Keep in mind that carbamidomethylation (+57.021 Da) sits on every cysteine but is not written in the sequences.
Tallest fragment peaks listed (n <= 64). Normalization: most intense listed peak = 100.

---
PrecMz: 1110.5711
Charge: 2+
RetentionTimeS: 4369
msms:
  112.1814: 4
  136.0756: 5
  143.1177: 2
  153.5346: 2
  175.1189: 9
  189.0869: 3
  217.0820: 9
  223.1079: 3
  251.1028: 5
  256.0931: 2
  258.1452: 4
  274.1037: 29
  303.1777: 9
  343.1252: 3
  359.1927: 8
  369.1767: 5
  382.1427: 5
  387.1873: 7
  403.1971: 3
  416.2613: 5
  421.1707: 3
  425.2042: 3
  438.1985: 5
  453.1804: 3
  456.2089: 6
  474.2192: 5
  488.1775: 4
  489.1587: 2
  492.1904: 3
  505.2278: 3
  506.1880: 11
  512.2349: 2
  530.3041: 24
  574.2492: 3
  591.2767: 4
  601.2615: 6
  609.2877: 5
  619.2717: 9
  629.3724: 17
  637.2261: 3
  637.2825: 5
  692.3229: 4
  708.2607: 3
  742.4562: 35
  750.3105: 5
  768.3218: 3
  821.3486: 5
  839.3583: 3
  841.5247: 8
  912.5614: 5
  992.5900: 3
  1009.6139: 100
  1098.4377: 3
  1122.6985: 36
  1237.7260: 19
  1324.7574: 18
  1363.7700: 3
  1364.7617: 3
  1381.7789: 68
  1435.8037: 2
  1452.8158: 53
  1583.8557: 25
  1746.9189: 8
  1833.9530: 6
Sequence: SEGLSYMAGSDLPAVLVNIQR
Posterior probability: 99%
Modified residues: none; Chemical formula: C96H158N26O32S; Precursor error: +0.9 ppm; Bond coverage: 19 of 20; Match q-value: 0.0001; From protein: 3-methyl-2-oxobutanoate dehydrogenase subunit VorB (vorB, A0A857DJL7); Residues: 87-107; Organism: Dehalobacter restrictus; Order not shown by the fragments: S1-E2
Peaks accounted for: 136.0756 is Y immonium; 175.1189 is y1+; 189.0869 is a2+; 217.0820 is b2+; 223.1079 is internal-SY-CO; 251.1028 is internal-SY; 256.0931 is b3-H2O+; 258.1452 is internal-GLS; 274.1037 is b3+; 303.1777 is y2+; 359.1927 is a4+; 369.1767 is b4-H2O+; 382.1427 is internal-SYM; 387.1873 is b4+; 416.2613 is y3+; 453.1804 is internal-SYMA; 456.2089 is b5-H2O+; 474.2192 is b5+; 530.3041 is y4+; 609.2877 is a6+; 619.2717 is b6-H2O+; 629.3724 is y5+; 637.2825 is b6+; 742.4562 is y6+; 750.3105 is b7-H2O+; 768.3218 is b7+; 821.3486 is b8-H2O+; 839.3583 is b8+; 841.5247 is y7+; 912.5614 is y8+; 992.5900 is y9-NH3+; 1009.6139 is y9+; 1098.4377 is b11+; 1122.6985 is y10+; 1237.7260 is y11+; 1324.7574 is y12+; 1363.7700 is y13-H2O+; 1364.7617 is y13-NH3+; 1381.7789 is y13+; 1452.8158 is y14+; 1583.8557 is y15+; 1746.9189 is y16+; 1833.9530 is y17+

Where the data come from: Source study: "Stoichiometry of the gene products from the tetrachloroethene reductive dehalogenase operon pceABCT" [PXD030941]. Organism(s): Dehalobacter restrictus. The protease here was trypsin. Instrument: Orbitrap Exploris 480 (fragmentation by HCD).